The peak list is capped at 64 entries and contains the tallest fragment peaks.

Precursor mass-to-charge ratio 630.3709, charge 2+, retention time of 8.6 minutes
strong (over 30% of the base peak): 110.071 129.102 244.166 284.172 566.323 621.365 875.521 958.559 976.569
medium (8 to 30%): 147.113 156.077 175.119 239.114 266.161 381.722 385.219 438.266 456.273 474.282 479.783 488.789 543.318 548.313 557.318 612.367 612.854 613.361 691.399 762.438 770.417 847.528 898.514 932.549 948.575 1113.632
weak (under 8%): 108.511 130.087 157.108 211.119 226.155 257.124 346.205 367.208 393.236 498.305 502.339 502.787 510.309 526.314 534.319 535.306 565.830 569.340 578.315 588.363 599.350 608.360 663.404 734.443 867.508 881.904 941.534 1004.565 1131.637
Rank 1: RVHGGALALTHK, high, 99%
Precursor error: +1.1 ppm | Matched intensity: 71% | Bonds covered: 8 of 11 | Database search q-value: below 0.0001 | From protein: Transcriptional regulator, DeoR family (Amuc_0468, B2UNT6) | Protein's organism: Akkermansia muciniphila | Neutral mass: 1258.727 Da | Order taken from the database: R1-V2, G4-A6
Fragment annotation:
- 110.071: imm. H
- 129.102: y1-H2O
- 130.087: y1-NH3
- 147.113: y1
- 211.119: int TH-CO
- 239.114: int TH
- 266.161: y2-H2O
- 284.172: y2
- 346.205: b7++
- 367.208: y3-H2O
- 381.722: b8++
- 385.219: y3
- 393.236: b3
- 438.266: b9++
- 479.783: b10-H2O++
- 488.789: b10++
- 498.305: y4
- 502.787: y10++
- 543.318: y11-H2O++
- 548.313: b11-H2O++
- 557.318: b11++
- 569.340: y5
- 578.315: b6
- 621.365: precursor-H2O++
- 663.404: a7
- 691.399: b7
- 734.443: a8
- 762.438: b8
- 847.528: a9
- 867.508: y9
- 875.521: b9
- 948.575: a10
- 958.559: b10-H2O
- 976.569: b10
- 1004.565: y10
- 1113.632: b11

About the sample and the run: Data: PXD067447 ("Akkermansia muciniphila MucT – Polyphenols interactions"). Species of origin: Akkermansia muciniphila ATCC BAA-835. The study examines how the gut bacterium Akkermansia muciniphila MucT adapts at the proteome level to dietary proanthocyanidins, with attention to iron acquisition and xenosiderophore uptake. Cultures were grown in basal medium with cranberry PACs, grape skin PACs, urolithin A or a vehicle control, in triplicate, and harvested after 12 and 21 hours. Enzyme used for proteolysis: trypsin. The instrument in this experiment was Orbitrap Exploris 480; ions were fragmented by HCD.